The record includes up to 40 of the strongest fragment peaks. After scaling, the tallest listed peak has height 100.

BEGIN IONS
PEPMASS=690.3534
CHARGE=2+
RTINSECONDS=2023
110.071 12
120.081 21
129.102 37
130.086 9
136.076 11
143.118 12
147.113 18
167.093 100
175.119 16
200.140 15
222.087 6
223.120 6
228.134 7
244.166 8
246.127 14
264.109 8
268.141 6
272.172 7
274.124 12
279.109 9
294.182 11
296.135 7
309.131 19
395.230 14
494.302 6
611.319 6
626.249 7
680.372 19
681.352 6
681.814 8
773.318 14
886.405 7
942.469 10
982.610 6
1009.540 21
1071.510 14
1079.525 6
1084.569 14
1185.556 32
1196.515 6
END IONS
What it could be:
1. [Carbamidomethyl]-THSDQFLVTFK - leaning
2. TH[Carbamidomethyl]SDQFLVTFK - doubtful
Matched peaks for the first candidate: 110.071 is imm. H | 120.081 is imm. F | 129.102 is y1-H2O | 130.086 is y1-NH3 | 147.113 is y1 | 268.141 is a2 | 294.182 is y2 | 296.135 is b2 | 395.230 is y3 | 494.302 is y4 | 611.319 is y10++ | 626.249 is b5 | 681.352 is p-H2O++ | 773.318 is b6 | 886.405 is b7 | 1084.569 is y9

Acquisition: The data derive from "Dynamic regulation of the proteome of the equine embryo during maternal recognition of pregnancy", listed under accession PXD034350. This sample is of Equus caballus origin. Experimental condition: material: embryo (conceptus). Peptides were produced with trypsin as the protease. Mass spectrometer Q Exactive HF, fragmentation HCD.